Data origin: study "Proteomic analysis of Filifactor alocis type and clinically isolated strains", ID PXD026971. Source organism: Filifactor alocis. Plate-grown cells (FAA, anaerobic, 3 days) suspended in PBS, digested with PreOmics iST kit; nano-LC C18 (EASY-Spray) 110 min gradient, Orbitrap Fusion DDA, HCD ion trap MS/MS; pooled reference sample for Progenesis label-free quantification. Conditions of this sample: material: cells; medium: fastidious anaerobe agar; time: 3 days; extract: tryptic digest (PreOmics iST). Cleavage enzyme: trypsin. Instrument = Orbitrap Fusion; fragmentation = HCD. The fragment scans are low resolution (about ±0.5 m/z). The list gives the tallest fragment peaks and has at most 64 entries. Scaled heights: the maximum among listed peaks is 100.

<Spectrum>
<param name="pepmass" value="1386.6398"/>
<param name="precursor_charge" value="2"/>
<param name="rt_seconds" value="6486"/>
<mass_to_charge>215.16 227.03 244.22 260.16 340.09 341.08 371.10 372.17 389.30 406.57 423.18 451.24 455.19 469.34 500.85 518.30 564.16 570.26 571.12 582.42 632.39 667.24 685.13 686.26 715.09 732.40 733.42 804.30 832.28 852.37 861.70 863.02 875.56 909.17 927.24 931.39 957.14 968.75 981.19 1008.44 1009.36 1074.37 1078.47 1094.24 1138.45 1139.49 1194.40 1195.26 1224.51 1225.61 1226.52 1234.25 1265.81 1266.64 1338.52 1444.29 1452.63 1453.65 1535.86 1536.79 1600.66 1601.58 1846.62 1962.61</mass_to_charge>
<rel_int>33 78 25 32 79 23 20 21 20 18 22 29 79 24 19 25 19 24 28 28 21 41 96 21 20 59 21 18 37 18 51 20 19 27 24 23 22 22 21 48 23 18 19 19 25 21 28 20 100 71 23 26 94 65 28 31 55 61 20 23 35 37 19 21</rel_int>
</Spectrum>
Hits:
1. ELPELDDDFVM[Oxidation]DISEFETLEELK (prob. 99%)
PTMs: oxidation on M11 | Elemental formula: C122H186N24O47S | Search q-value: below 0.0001 | Precursor neutral mass: 2771.265 Da | Order taken from the database: E1-L2, V10-M11, D12-I13, S14-E15, F16-E17, T18-L19, L22-K23
Fragment ions:
215.16: a2
260.16: y2
340.09: b3
371.10: y3-H2O
372.17: y3-NH3
389.30: y3
451.24: b4-H2O
469.34: b4
518.30: y4
564.16: b5-H2O
582.42: b5
732.40: y6
733.42: y6 isotope
927.24: b8
981.19: y16++
1008.44: y8
1009.36: y8 isotope
1074.37: b9
1224.51: y10
1225.61: y10 isotope
1265.81: y21++
1452.63: y12
1453.65: y12 isotope